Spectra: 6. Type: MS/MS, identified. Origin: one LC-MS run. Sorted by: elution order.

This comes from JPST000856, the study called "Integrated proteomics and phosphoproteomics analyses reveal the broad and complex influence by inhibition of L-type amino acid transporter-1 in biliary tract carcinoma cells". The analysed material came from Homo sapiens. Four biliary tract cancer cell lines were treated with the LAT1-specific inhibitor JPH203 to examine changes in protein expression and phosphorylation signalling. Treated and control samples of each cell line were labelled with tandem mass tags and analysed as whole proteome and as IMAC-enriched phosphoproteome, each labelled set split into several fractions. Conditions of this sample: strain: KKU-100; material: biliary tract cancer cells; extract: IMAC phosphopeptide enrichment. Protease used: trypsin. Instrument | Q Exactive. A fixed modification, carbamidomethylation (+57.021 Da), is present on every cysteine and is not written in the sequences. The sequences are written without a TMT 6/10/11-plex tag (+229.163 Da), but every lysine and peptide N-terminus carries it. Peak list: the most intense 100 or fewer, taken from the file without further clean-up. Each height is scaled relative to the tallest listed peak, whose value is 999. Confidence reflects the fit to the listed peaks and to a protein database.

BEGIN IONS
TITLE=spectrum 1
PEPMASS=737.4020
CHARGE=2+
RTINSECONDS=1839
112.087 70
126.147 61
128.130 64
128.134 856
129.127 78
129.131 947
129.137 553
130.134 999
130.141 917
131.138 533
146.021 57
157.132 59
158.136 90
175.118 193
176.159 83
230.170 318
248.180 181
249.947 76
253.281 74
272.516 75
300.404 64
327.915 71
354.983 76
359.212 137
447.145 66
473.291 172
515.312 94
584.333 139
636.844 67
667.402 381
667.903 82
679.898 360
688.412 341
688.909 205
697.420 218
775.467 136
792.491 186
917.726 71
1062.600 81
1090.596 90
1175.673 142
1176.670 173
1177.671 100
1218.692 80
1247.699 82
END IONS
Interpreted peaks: [(175.12, "y1"), (792.49, "y4"), (359.21, "b1"), (515.31, "b2"), (775.47, "y4-NH3"), (584.33, "b3-H3PO4"), (688.41, "precursor-H3PO4 2+"), (112.09, "imm(R-NH3)"), (230.17, "intact tag"), (128.13, "reporter"), (128.13, "reporter"), (129.13, "reporter"), (129.13, "reporter"), (129.14, "reporter"), (130.13, "reporter"), (130.14, "reporter"), (131.14, "reporter"), (688.91, "precursor-H3PO4 2+ M+1")]
Interpretation: ERS(ph)PYKR [very strong]
Theoretical neutral mass: 1472.7907 Da
Matched intensity: 68%
Backbone bonds with an ion: 4 of 6
Neutral mass: 1472.789 Da
Residues the ladder does not order: P4-K6

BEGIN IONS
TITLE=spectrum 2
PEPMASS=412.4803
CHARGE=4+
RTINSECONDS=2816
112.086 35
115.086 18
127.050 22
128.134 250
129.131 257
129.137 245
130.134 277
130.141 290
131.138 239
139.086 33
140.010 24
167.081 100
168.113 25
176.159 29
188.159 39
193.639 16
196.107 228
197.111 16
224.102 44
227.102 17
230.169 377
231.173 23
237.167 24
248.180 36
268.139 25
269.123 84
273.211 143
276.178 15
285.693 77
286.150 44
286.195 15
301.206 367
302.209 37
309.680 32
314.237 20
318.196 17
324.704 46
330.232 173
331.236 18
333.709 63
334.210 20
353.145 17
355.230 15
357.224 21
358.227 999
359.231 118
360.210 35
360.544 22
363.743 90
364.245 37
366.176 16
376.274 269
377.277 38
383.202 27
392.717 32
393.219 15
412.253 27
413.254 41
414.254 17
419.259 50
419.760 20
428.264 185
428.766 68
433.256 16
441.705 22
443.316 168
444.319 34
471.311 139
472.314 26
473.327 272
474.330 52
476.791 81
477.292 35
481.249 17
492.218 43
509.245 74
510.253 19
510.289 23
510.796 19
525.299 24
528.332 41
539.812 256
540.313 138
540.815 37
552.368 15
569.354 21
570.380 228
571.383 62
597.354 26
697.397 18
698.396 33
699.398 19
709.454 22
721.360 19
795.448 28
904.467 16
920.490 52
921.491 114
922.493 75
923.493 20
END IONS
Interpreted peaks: [(376.27, "y1"), (473.33, "y2"), (237.17, "y2 2+"), (570.38, "y3"), (285.69, "y3 2+"), (363.74, "y4 2+"), (428.26, "y5 2+"), (476.79, "y6 2+"), (318.20, "y6 3+"), (301.21, "b1"), (358.23, "b2"), (471.31, "b3"), (528.33, "b4"), (552.37, "y3-H2O"), (709.45, "y4-NH3"), (355.23, "y4-NH3 2+"), (419.26, "y5-H2O 2+"), (539.81, "y8-H3PO4 2+"), (597.35, "b5-H3PO4"), (273.21, "a1"), (330.23, "a2"), (443.32, "a3"), (227.10, "internal PE"), (268.14, "internal ER-H2O"), (286.15, "internal ER"), (383.20, "internal PER"), (112.09, "imm(R-NH3)"), (230.17, "intact tag"), (128.13, "reporter"), (129.13, "reporter"), (129.14, "reporter"), (130.13, "reporter"), (130.14, "reporter"), (131.14, "reporter"), (231.17, "intact tag M+1"), (286.20, "y3 2+ M+1"), (302.21, "b1 M+1"), (331.24, "a2 M+1"), (359.23, "b2 M+1"), (364.25, "y4 2+ M+1"), (377.28, "y1 M+1"), (419.76, "y5-H2O 2+ M+1"), (428.77, "y5 2+ M+1"), (444.32, "a3 M+1"), (472.31, "b3 M+1"), (474.33, "y2 M+1"), (477.29, "y6 2+ M+1"), (540.31, "y8-H3PO4 2+ M+1"), (540.82, "y8-H3PO4 2+ M+2"), (571.38, "y3 M+1")]
Interpretation: AGLGS(ph)PERPPK [very strong]
Theoretical neutral mass: 1645.8959 Da
Matched intensity: 78%
Backbone bonds with an ion: 10 of 10
Neutral mass: 1645.892 Da
Residues the ladder does not order: none

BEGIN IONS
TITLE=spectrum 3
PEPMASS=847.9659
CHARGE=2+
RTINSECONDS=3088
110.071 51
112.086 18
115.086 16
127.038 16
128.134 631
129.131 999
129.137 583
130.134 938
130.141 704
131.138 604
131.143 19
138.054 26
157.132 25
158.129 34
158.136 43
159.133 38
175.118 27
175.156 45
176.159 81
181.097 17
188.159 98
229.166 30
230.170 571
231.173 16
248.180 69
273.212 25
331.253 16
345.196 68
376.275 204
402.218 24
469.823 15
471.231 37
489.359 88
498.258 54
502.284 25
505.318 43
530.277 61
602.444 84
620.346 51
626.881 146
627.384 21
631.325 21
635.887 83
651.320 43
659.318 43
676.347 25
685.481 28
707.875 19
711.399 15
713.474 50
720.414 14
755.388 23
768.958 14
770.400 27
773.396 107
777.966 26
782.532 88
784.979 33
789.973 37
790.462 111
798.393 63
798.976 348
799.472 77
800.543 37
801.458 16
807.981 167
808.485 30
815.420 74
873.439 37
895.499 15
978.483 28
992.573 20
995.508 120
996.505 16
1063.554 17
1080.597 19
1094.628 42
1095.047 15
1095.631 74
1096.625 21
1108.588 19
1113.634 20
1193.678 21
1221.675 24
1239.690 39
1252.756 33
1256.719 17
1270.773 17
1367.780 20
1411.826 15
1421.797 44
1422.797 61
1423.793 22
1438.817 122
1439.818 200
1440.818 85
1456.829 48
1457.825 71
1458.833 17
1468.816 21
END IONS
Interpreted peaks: [(376.28, "y1"), (489.36, "y2"), (602.44, "y3"), (345.20, "b1"), (402.22, "b2"), (530.28, "b3"), (659.32, "b4"), (815.42, "b5"), (685.48, "y4-H3PO4"), (782.53, "y5-H3PO4"), (469.82, "y6-H3PO4 2+"), (1252.76, "y9-H3PO4"), (626.88, "y9-H3PO4 2+"), (798.39, "b5-NH3"), (995.51, "b7-H3PO4"), (498.26, "b7-H3PO4 2+"), (1108.59, "b8-H3PO4"), (1221.68, "b9-H3PO4"), (651.32, "b9-H2O 2+"), (502.28, "a3"), (631.33, "a4"), (798.98, "precursor-H3PO4 2+"), (471.23, "internal GQER"), (112.09, "imm(R-NH3)"), (230.17, "intact tag"), (128.13, "reporter"), (129.13, "reporter"), (129.14, "reporter"), (130.13, "reporter"), (130.14, "reporter"), (131.14, "reporter"), (131.14, "reporter"), (231.17, "intact tag M+1"), (627.38, "y9-H3PO4 2+ M+1"), (799.47, "precursor-H3PO4 2+ M+1"), (996.51, "b7-H3PO4 M+1")]
Interpretation: DGQERPT(ph)ILK [very strong]
Theoretical neutral mass: 1693.9170 Da
Matched intensity: 72%
Backbone bonds with an ion: 8 of 9
Neutral mass: 1693.917 Da
Residues the ladder does not order: P6-T7

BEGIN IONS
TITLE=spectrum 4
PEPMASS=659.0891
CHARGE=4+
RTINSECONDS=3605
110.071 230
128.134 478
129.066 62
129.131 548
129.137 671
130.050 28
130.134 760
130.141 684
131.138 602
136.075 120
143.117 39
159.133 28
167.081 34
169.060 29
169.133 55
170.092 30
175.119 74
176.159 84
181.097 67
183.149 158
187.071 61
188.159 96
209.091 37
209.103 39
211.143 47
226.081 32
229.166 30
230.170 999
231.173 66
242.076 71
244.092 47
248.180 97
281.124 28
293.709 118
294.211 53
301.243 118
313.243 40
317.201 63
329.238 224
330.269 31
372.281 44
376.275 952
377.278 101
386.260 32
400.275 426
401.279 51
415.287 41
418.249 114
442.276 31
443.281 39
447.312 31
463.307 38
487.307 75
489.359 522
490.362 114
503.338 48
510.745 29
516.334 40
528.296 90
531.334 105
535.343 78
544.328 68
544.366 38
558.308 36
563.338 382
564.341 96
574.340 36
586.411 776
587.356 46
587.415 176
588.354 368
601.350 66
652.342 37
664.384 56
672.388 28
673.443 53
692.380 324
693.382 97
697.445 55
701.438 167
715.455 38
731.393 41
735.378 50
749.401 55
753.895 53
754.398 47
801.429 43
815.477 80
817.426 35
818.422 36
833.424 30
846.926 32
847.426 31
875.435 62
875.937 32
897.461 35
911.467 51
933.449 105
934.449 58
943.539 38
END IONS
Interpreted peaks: [(376.28, "y1"), (489.36, "y2"), (586.41, "y3"), (293.71, "y3 2+"), (715.46, "y4"), (329.24, "b1"), (400.28, "b2"), (563.34, "b3"), (692.38, "b4"), (749.40, "b5"), (697.45, "y4-H2O"), (731.39, "b5-H2O"), (818.42, "b6-H3PO4"), (933.45, "b7-H3PO4"), (753.90, "b10-H3PO4 2+"), (846.93, "b12-H3PO4 2+"), (875.44, "b13-H3PO4 2+"), (301.24, "a1"), (372.28, "a2"), (535.34, "a3"), (664.38, "a4"), (129.07, "internal GA"), (169.06, "internal EG-H2O"), (183.15, "internal PL-CO"), (187.07, "internal EG"), (211.14, "internal PL"), (226.08, "internal GEG-H2O"), (244.09, "internal GEG"), (415.29, "internal KG"), (487.31, "internal EK"), (544.33, "internal EKG"), (574.34, "internal SEK"), (601.35, "internal KGEG"), (136.08, "imm(Y)"), (230.17, "intact tag"), (128.13, "reporter"), (129.13, "reporter"), (129.14, "reporter"), (130.13, "reporter"), (130.14, "reporter"), (131.14, "reporter"), (231.17, "intact tag M+1"), (294.21, "y3 2+ M+1"), (377.28, "y1 M+1"), (401.28, "b2 M+1"), (490.36, "y2 M+1"), (564.34, "b3 M+1"), (587.42, "y3 M+1"), (693.38, "b4 M+1"), (754.40, "b10-H3PO4 2+ M+1"), (847.43, "b12-H3PO4 2+ M+1"), (875.94, "b13-H3PO4 2+ M+1"), (934.45, "b7-H3PO4 M+1")]
Interpretation: VAYEGS(ph)DSEKGEGAEPLK [strong]; else VAYEGSDS(ph)EKGEGAEPLK [very weak]
The doubt is over which residue is modified.
Theoretical neutral mass: 2632.3242 Da
Matched intensity: 79%
Backbone bonds with an ion: 9 of 17
Neutral mass: 2632.327 Da
Residues the ladder does not order: S6-A14

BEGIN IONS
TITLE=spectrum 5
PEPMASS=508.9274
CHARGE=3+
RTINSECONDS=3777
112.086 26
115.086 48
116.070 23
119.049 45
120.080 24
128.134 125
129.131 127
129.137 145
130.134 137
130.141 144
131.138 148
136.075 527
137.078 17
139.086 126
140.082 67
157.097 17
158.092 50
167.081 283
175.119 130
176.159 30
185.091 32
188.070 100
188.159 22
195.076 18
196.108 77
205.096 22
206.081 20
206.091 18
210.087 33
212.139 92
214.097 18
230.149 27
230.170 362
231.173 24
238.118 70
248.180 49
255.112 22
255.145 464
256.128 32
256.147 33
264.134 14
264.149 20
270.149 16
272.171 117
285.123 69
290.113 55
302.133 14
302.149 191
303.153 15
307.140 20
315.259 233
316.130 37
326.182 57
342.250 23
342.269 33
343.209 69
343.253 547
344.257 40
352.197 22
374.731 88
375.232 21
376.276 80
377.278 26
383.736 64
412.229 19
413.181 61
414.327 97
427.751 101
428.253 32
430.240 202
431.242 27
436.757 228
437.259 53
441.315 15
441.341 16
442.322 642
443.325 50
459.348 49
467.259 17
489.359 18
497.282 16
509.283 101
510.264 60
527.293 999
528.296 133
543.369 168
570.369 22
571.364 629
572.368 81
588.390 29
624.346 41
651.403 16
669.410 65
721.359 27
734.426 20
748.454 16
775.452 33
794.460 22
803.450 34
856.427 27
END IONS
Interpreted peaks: [(175.12, "y1"), (272.17, "y2"), (343.21, "y3"), (430.24, "y4"), (527.29, "y5"), (264.15, "y5 2+"), (624.35, "y6"), (343.25, "b1"), (442.32, "b2"), (571.36, "b3"), (734.43, "b4"), (158.09, "y1-NH3"), (255.15, "y2-NH3"), (326.18, "y3-NH3"), (412.23, "y4-H2O"), (856.43, "y8-H3PO4"), (803.45, "b5-H3PO4"), (315.26, "a1"), (414.33, "a2"), (543.37, "a3"), (157.10, "internal PS-CO"), (167.08, "internal PS-H2O"), (185.09, "internal PS"), (238.12, "internal PSA-H2O"), (256.13, "internal PSA"), (112.09, "imm(R-NH3)"), (136.08, "imm(Y)"), (230.17, "intact tag"), (128.13, "reporter"), (129.13, "reporter"), (129.14, "reporter"), (130.13, "reporter"), (130.14, "reporter"), (131.14, "reporter"), (137.08, "imm(Y) M+1"), (231.17, "intact tag M+1"), (256.15, "y2-NH3 M+1"), (344.26, "b1 M+1"), (431.24, "y4 M+1"), (443.33, "b2 M+1"), (528.30, "y5 M+1"), (572.37, "b3 M+1")]
Interpretation: IVEYS(ph)PPSAPR [very strong]
Theoretical neutral mass: 1523.7588 Da
Matched intensity: 73%
Backbone bonds with an ion: 10 of 10
Neutral mass: 1523.760 Da
Residues the ladder does not order: none

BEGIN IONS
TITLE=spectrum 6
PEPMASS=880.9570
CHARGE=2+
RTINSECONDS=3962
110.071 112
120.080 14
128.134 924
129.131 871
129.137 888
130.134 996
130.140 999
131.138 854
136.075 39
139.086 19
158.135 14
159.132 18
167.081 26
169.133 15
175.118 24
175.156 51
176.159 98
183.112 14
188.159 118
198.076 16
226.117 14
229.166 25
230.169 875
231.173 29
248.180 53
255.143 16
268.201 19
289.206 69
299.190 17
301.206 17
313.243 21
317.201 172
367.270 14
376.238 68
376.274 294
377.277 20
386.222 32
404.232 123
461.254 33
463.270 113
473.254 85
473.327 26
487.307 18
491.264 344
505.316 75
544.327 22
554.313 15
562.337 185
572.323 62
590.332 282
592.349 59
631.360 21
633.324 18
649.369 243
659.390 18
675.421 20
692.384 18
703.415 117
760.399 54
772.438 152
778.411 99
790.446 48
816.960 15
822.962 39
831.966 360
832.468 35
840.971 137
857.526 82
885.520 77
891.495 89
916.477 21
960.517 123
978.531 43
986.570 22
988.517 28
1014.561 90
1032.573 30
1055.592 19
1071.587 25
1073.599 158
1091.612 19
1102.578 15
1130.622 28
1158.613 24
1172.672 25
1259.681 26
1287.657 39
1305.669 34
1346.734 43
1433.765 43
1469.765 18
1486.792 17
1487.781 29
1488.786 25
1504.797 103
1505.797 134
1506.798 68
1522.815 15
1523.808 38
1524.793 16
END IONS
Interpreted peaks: [(376.27, "y1"), (505.32, "y2"), (592.35, "y3"), (649.37, "y4"), (778.41, "y5"), (891.50, "y6"), (317.20, "b1"), (404.23, "b2"), (491.26, "b3"), (590.33, "b4"), (703.42, "b5"), (487.31, "y2-H2O"), (631.36, "y4-H2O"), (760.40, "y5-H2O"), (960.52, "y7-H3PO4"), (1073.60, "y8-H3PO4"), (1172.67, "y9-H3PO4"), (1346.73, "y11-H3PO4"), (386.22, "b2-H2O"), (473.25, "b3-H2O"), (572.32, "b4-H2O"), (772.44, "b6-H3PO4"), (885.52, "b7-H3PO4"), (1014.56, "b8-H3PO4"), (1071.59, "b9-H3PO4"), (1158.61, "b10-H3PO4"), (1287.66, "b11-H3PO4"), (289.21, "a1"), (376.24, "a2"), (463.27, "a3"), (562.34, "a4"), (675.42, "a5"), (831.97, "precursor-H3PO4 2+"), (230.17, "intact tag"), (128.13, "reporter"), (129.13, "reporter"), (129.14, "reporter"), (130.13, "reporter"), (130.14, "reporter"), (131.14, "reporter"), (231.17, "intact tag M+1"), (377.28, "y1 M+1"), (832.47, "precursor-H3PO4 2+ M+1")]
Interpretation: SSSVLS(ph)LEGSEK [very strong]
Theoretical neutral mass: 1759.9011 Da
Matched intensity: 83%
Backbone bonds with an ion: 11 of 11
Neutral mass: 1759.899 Da
Residues the ladder does not order: none